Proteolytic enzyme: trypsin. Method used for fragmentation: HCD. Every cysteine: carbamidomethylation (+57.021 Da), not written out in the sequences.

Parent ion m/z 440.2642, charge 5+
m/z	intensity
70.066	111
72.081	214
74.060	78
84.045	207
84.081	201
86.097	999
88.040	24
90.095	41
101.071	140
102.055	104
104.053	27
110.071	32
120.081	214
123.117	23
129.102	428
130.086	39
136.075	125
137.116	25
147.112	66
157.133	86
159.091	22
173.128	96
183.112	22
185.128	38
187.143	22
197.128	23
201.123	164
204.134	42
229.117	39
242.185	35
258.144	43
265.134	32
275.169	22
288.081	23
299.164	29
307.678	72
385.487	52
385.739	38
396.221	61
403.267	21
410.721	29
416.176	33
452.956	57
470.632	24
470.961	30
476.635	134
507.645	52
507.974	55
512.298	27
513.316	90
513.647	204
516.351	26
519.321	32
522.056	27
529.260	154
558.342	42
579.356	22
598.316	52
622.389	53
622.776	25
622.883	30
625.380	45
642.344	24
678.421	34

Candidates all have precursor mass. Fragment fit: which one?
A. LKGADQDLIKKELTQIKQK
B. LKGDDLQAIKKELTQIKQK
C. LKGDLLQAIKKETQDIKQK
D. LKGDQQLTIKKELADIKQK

B, i.e. LKGDDLQAIKKELTQIKQK.

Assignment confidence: 99%
Peak annotations:
74.060  y(1)(2+)
84.045  E-H2O immonium
84.081  K-NH3 immonium
86.097  L/I immonium
88.040  D immonium
101.071  Q immonium
102.055  E immonium
129.102  y(1)-H2O
130.086  y(1)-NH3
147.112  y(1)
242.185  b(2)
258.144  y(2)-NH3
265.134  b(5)(2+)
275.169  y(2)
288.081  internal-GDD
396.221  b(4)-H2O
403.267  y(3)
416.176  internal-KGDD
452.956  y(11)(3+)
476.635  y(12)(3+)
516.351  y(4)
519.321  y(13)(3+)
529.260  b(5)
558.342  y(9)(2+)
622.389  y(10)(2+)
642.344  b(6)